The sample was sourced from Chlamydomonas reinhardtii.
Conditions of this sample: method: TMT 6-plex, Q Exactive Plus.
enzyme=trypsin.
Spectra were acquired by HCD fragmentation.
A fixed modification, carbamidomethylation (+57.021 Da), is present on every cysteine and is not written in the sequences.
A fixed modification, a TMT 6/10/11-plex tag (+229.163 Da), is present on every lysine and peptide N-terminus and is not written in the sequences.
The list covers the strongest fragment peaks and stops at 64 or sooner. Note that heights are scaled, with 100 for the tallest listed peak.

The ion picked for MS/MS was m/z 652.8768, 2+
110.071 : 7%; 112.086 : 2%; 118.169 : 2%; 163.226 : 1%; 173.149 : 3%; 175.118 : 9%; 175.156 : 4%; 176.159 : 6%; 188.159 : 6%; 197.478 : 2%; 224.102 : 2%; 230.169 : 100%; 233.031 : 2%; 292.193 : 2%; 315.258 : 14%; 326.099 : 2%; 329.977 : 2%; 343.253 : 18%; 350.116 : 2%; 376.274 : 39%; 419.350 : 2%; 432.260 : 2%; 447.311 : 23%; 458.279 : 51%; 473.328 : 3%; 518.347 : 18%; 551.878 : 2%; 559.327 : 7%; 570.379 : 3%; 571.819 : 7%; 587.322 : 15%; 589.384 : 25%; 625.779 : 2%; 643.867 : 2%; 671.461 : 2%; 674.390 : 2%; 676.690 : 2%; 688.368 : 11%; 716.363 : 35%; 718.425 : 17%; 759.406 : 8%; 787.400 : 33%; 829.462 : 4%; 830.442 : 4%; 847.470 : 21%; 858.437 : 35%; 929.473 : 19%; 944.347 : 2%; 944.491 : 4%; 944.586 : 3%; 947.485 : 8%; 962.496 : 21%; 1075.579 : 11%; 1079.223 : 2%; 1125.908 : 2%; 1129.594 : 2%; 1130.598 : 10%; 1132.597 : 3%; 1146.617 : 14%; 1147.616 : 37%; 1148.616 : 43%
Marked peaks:
y1: 376.274
y2: 447.311
y3: 518.347
y4: 589.384
y5: 718.425
y6: 847.470
y7: 962.496
b1: 343.253
b2: 458.279
b3: 587.322
b4: 716.363
b5: 787.400
b6: 858.437
b7: 929.473
y6-H2O: 829.462
y6-NH3: 830.442
y7-H2O: 944.491
a1: 315.258
a3: 559.327
a4: 688.368
a5: 759.406
precursor-H2O++: 643.867
whole tag: 230.169
Candidate sequences:
- LDEEAAAK, very strong, 99%
Calculated monoisotopic mass: 1303.7389 Da
Precursor error: +0.1 ppm
Matched intensity: 71%
Cleavages seen: 7 of 7
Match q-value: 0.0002
Taxon: Chlamydomonas reinhardtii
Precursor neutral mass: 1303.739 Da
Order not shown by the fragments: none